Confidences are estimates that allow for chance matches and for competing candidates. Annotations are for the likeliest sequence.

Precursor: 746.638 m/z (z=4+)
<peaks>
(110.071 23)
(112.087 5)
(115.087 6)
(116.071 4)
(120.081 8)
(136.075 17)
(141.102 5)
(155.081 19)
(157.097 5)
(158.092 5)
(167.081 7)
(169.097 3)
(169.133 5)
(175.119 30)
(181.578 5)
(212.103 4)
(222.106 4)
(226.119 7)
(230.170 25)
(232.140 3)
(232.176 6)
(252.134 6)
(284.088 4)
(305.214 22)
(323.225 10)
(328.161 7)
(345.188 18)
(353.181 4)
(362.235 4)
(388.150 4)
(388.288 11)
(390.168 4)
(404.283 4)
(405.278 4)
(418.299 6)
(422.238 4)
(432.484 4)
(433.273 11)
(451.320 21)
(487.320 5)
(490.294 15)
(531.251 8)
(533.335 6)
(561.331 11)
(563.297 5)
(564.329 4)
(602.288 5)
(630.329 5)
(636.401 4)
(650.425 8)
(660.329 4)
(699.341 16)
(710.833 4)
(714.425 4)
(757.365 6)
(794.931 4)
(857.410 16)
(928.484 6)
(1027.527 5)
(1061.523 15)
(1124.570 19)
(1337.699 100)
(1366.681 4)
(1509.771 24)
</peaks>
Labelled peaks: 112.087: imm(R-NH3); 141.102: int. AP-CO; 155.081: int. PG; 157.097: int. VG; 158.092: y(1)-NH3; 169.097: int. AP; 175.119: y(1); 226.119: int. GAP; 232.140: y(2); 252.134: int. GPP; 305.214: cleaved tag; 328.161: y(3)-NH3; 345.188: y(3); 405.278: a(1); 433.273: b(1); 490.294: b(2); 531.251: y(5); 533.335: a(3); 561.331: b(3); 602.288: y(6); 699.341: y(7); 857.410: y(9); 1124.570: y(12); 1509.771: b(14)
Suggested sequence: [+304.2071]-QGAPGASGDRGPPGPVGPPGLTGPAGEP[+15.9949]GR
ID confidence: uncertain, 40%
Neutral mass: 2982.523 Da

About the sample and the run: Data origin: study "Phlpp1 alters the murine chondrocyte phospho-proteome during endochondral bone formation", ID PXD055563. The sample was prepared from Mus musculus. Recorded for this sample: material: chondrocytes; extract: total protein (unenriched); fraction: 08. Digestion was done with trypsin. Instrument of acquisition: Orbitrap Fusion Lumos.